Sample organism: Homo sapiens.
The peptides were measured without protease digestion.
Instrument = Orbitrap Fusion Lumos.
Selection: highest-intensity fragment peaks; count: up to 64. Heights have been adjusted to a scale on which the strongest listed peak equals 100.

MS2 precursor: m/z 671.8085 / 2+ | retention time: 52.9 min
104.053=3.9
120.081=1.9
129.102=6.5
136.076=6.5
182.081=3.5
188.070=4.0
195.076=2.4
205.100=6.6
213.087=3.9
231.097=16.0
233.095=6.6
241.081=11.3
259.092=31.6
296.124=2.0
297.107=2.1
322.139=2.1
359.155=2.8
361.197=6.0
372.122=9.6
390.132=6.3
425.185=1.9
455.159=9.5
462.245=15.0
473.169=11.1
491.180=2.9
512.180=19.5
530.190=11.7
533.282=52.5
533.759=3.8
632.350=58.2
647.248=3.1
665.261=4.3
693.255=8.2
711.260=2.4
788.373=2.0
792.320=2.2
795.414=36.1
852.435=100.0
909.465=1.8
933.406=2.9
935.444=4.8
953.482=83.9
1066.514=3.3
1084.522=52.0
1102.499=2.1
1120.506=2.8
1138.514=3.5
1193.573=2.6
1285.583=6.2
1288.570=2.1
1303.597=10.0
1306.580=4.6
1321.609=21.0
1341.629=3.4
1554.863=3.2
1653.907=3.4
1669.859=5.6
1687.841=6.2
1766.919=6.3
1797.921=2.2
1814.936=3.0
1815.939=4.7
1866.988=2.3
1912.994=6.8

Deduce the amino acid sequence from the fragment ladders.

Precursor m/z = 671.8085, charge = 2+, neutral mass = 1341.602 Da.

Series: y; read from: C-terminus; start: water plus a proton (19.018):
y1 205.100: +186.082 = W
y2 361.197: +156.097 = R
y3 462.245: +101.048 = T
y4 533.282: +71.037 = A
y5 632.350: +99.068 = V
y6 795.414: +163.064 = Y
y7 852.435: +57.021 = G
y8 953.482: +101.047 = T
y9 1084.522: +131.040 = M
Last y -> MH+ (whole peptide): 258.09 = perhaps E + E

b series read N-terminus first; origin at a proton (1.007):
b2 259.092: +258.085 = perhaps E + E
b3 390.132: +131.040 = M
b4 491.180: +101.048 = T
b6 711.260: +220.080 = a gap, perhaps G + Y
b? 1138.514: +427.254 = an unassigned stretch
Taking water and the last b ion from MH+ leaves 186.09 = W

That gives [gap 258.085]MTGYVATRW; these steps do not settle the rest.

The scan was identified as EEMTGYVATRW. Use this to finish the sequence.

- EE: calculated 258.085, observed 258.085
Whole peptide: calculated 1341.602 Da, measured 1341.602.

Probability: 99%
Assigned peaks:
  104.05 imm. M
  136.08 imm. Y
  205.10 y1
  231.10 a2
  233.10 int MT
  241.08 b2-H2O
  259.09 b2
  322.14 int TGY
  361.20 y2
  372.12 b3-H2O
  390.13 b3
  462.25 y3
  473.17 b4-H2O
  491.18 b4
  530.19 b5-H2O
  533.28 y4
  533.76 y9-H2O(2+)
  632.35 y5
  693.26 b6-H2O
  711.26 b6
  792.32 b7-H2O
  795.41 y6
  852.44 y7
  953.48 y8
  1066.51 y9-H2O
  1084.52 y9
  1120.51 b10-H2O
  1138.51 b10